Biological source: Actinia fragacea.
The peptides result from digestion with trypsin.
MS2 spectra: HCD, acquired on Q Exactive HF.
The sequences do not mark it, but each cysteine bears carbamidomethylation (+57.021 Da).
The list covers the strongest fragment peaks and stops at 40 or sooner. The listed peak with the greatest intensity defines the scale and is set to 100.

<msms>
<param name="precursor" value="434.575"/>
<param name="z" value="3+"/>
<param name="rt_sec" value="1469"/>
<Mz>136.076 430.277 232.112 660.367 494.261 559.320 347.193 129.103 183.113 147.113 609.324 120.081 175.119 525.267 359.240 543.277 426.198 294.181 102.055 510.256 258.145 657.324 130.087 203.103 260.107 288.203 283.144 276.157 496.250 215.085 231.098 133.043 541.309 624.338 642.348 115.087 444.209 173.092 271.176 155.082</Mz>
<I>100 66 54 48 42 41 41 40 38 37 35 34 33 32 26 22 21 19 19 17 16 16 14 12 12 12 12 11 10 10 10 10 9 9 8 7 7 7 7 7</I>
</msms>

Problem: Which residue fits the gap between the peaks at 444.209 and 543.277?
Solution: The peaks are 99.068 apart, matching valine (V) with residue mass 99.068.

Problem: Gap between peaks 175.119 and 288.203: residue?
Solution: The two peaks differ by 113.084; this matches leucine or isoleucine (L/I), residue mass 113.084.

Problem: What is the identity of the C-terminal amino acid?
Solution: It is arginine (R).

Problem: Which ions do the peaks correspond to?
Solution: 175.119 = y1+ +R; 288.203 = y2+ +I; 359.240 = y3+ +A; 430.277 = y4+ +A; 559.320 = y5+ +E; 660.367 = y6+ +T; 444.209 = b4+; 543.277 = b5+ +V; 642.348 = b6+ +V; 271.176 = y2-NH3+; 541.309 = y5-H2O+; 426.198 = b4-H2O+; 525.267 = b5-H2O+; 624.338 = b6-H2O+; 102.055 = a1+; 173.092 = a2+

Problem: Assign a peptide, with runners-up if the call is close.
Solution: EAKDVVTEAAIR
Confidence: 0.99

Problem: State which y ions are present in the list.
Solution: y1, y2, y3, y4, y5 and y6.

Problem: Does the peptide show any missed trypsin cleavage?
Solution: Missed cleavages: 1; C-terminal to K3.